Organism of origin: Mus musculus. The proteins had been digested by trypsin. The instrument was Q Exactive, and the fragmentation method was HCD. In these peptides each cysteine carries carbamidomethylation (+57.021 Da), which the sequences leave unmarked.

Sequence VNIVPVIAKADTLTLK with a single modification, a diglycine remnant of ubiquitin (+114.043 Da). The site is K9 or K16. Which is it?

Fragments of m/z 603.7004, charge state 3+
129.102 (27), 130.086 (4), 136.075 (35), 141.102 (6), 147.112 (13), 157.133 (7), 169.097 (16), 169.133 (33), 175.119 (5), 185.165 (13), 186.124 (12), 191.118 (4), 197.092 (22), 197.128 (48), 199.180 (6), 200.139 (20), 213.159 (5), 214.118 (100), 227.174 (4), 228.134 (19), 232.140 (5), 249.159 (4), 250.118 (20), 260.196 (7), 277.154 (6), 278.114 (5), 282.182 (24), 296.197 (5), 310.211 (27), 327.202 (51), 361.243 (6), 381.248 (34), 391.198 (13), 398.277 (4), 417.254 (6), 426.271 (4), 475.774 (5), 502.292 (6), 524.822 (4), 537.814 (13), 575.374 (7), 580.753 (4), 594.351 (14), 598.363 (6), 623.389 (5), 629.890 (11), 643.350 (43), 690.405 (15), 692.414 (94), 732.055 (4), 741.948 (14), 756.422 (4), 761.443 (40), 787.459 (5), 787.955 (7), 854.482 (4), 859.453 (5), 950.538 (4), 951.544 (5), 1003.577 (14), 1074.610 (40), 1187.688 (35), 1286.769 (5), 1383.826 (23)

VNIVPVIAK(gg)ADTLTLK, with K9 as the site. For y1 at 147.112, y6 at 690.405 and y7 at 761.443, K9 gives a match and placement on K16 gives none.

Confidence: near certain, 99%
Annotation: [(129.102, "y1-18"), (130.086, "y1-17"), (147.112, "y1"), (169.133, "int. VP-28"), (185.165, "int. IV-28"), (186.124, "a2"), (197.092, "b2-17"), (197.128, "int. VP"), (200.139, "int. NI-28"), (213.159, "int. IV"), (214.118, "b2"), (228.134, "int. NI"), (260.196, "y2"), (296.197, "int. VPV"), (310.211, "int. IVP"), (327.202, "b3"), (361.243, "y3"), (381.248, "int. PVIA"), (398.277, "a4"), (426.271, "b4"), (502.292, "y8(2+)"), (524.822, "b9(2+)"), (537.814, "y9(2+)"), (575.374, "y5"), (594.351, "y10(2+)"), (623.389, "int. PVIAK(gg)"), (690.405, "y6"), (692.414, "y12(2+)"), (741.948, "y13(2+)"), (761.443, "y7"), (1003.577, "y8"), (1074.610, "y9"), (1187.688, "y10"), (1286.769, "y11"), (1383.826, "y12")]